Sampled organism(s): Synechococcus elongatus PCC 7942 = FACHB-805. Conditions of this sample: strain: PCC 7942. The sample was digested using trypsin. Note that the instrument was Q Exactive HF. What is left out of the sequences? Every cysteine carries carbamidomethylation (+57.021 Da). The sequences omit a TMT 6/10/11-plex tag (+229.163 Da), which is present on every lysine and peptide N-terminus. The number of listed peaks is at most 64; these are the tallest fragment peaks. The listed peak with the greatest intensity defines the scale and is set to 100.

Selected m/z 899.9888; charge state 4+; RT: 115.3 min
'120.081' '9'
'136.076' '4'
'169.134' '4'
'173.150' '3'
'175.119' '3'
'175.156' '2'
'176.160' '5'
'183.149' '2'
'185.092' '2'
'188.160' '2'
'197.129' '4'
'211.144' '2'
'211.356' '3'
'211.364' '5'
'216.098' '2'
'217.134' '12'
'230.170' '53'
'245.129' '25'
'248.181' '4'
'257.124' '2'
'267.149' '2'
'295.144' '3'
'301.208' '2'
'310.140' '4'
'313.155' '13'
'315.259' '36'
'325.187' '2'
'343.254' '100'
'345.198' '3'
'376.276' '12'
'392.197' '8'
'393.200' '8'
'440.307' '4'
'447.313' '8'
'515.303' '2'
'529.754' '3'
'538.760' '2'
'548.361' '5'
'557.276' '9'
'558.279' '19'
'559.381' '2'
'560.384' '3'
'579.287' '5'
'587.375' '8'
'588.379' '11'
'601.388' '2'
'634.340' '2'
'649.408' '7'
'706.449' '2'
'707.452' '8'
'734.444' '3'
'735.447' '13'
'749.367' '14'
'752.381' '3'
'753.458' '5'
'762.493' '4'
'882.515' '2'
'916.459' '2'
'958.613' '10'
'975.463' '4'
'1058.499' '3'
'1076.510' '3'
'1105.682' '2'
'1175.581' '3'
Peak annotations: 376.276 is y1 +K; 447.313 is y2 +A; 548.361 is y3 +T; 649.408 is y4 +T; 762.493 is y5 +L; 958.613 is y7 +PV; 1105.682 is y8 +F; 301.208 is b1 +A; 634.340 is b4 +FGE; 749.367 is b5 +D; 975.463 is b7 +PE; 1076.510 is b8 +T; 1175.581 is b9 +V; 1058.499 is b8-H2O; 120.081 is imm F; 230.170 is whole tag
Best candidate: AFGEDPETVSQLTTAFIAGAQQFPVLTTAK
Posterior probability: 90%
PTMs: only the fixed ones; Calculated monoisotopic mass: 3595.9180 Da; Precursor error: +2.3 ppm; Matched intensity: 28%; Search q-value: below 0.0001; Order not fixed by the main ion series: F2-E4, P6-E7, S10-Q22, P24-V25